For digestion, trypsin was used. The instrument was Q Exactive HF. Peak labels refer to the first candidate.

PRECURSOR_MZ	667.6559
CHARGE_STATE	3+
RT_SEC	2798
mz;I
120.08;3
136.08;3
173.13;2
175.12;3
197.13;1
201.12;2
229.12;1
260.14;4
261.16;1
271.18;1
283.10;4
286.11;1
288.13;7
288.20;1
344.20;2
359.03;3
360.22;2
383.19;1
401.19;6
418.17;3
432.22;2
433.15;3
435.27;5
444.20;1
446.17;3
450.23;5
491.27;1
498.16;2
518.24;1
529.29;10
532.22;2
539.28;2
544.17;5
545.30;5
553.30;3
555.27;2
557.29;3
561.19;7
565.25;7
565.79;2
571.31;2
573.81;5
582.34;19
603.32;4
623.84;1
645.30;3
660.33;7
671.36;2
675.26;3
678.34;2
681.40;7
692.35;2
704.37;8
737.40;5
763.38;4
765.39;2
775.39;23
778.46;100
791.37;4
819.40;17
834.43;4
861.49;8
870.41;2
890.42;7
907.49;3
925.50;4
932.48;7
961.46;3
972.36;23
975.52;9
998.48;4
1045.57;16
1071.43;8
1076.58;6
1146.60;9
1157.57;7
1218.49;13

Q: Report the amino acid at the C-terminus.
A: Arginine, symbol R.

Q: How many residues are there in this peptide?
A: Peptide length = 17 residues.

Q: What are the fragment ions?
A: 120.08 (imm(F)); 136.08 (imm(Y)); 175.12 (y1); 271.18 (y2-NH3); 283.10 (b3-H2O); 286.11 (internal GNN); 288.20 (y2); 344.20 (internal PVF); 433.15 (internal GNNM[Oxidation]); 435.27 (y3); 446.17 (b4-H2O); 491.27 (internal PVFF); 561.19 (b5-H2O); 582.34 (y4); 675.26 (b6-NH3); 681.40 (y5); 778.46 (y6); 861.49 (y7-CH4SO); 925.50 (y7); 1146.60 (y10-CH4SO)

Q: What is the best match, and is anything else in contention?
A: EGNYDLVGNNM[Oxidation]PVFFIR - firm

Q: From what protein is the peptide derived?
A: catalase (PPAR00522_LOCUS17514, A0A7S0VC05, Polytomella parva), residues 17 to 33.